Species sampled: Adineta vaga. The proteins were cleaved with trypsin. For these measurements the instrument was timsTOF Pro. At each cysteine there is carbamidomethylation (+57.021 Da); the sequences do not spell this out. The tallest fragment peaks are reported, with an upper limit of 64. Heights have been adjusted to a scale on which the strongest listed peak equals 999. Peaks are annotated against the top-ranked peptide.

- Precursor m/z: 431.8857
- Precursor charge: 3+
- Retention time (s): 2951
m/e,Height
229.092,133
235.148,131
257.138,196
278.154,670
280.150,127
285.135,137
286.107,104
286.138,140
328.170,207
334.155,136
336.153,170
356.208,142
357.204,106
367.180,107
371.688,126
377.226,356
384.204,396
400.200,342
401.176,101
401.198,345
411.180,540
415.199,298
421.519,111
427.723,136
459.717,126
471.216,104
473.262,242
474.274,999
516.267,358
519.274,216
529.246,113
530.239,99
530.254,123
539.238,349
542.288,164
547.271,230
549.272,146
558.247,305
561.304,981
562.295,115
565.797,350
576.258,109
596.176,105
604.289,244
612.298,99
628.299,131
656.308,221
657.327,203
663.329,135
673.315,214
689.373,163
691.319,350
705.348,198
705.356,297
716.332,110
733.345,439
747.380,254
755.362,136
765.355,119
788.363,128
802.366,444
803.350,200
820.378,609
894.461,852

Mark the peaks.
m/z 278.154: y2
m/z 377.226: y3
m/z 474.274: y4
m/z 561.304: y5
m/z 747.380: y6
m/z 894.461: y7
m/z 516.267: y8++
m/z 565.797: y9++
m/z 400.200: b3
m/z 547.271: b4
m/z 733.345: b5
m/z 367.180: b5++
m/z 820.378: b6
m/z 529.246: b4-H2O
m/z 802.366: b6-H2O
m/z 235.148: a2
m/z 519.274: a4
m/z 705.356: a5
m/z 285.135: int(HF)
m/z 328.170: int(PVM)
m/z 334.155: int(FW)
m/z 384.204: int(VHF)
m/z 471.216: int(HFW)
m/z 558.247: int(HFWS)

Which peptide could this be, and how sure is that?
YVHFWSPVMK - 99%

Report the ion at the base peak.
The peak at m/z 474.274 is assigned to y4, which represents the last 4 residues (PVMK), charge 1+.

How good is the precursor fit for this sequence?
-1.8 ppm, based on a calculated m/z of 431.8865.

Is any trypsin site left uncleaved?
No, none.